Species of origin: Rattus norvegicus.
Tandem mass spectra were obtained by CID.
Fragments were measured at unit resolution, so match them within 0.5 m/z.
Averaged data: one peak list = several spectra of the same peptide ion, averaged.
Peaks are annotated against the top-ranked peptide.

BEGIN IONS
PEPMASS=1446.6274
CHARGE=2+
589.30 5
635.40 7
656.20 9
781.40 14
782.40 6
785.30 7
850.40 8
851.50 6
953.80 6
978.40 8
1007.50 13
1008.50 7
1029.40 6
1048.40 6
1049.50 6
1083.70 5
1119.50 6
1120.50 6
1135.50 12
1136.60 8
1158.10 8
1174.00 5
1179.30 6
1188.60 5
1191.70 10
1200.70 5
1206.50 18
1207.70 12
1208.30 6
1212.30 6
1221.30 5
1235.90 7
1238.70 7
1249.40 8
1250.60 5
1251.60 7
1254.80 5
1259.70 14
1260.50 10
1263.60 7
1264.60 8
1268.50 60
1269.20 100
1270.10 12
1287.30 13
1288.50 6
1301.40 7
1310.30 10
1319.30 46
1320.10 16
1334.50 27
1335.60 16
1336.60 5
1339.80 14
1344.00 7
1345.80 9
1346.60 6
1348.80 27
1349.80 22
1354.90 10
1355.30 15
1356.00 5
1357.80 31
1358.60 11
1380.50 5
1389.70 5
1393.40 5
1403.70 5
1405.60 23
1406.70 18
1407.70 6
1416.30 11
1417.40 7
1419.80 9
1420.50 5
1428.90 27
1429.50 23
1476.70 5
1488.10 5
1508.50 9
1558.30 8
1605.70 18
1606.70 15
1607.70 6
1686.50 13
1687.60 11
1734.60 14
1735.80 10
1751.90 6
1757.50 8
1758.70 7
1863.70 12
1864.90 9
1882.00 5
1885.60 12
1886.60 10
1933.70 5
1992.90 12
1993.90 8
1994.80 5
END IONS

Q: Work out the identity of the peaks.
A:
656.20  y6
785.30  y7 +E
1029.40  y9 +ED
1287.30  y11 +EE
1416.30  y12 +E
1558.30  y14 +AA
1686.50  y16 +GA
1757.50  y17 +A
1885.60  y19 +GA
1268.50  y25^2
1319.30  y26^2 +T
781.40  b8
1007.50  b10 +PE
1135.50  b12 +GA
1206.50  b13 +A
1263.60  b14 +G
1334.50  b15 +A
1405.60  b16 +A
1476.70  b17 +A
1605.70  b18 +E
1734.60  b19 +E
1863.70  b20 +E
1992.90  b21 +E
1357.80  b28^2
635.40  b7-H2O
1188.60  b13-H2O
850.40  a9
782.40  b8 iso1
1008.50  b10 iso1
1136.60  b12 iso1
1207.70  b13 iso1
1288.50  y11 iso1
1335.60  b15 iso1
1406.70  b16 iso1
1417.40  y12 iso1
1606.70  b18 iso1
1687.60  y16 iso1
1758.70  y17 iso1
1886.60  y19 iso1
1993.90  b21 iso1

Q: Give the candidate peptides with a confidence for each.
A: SPATPQAKPEGAAGAAAEEEEDEYSGGLC(+57.02)
Match confidence: firm, 99%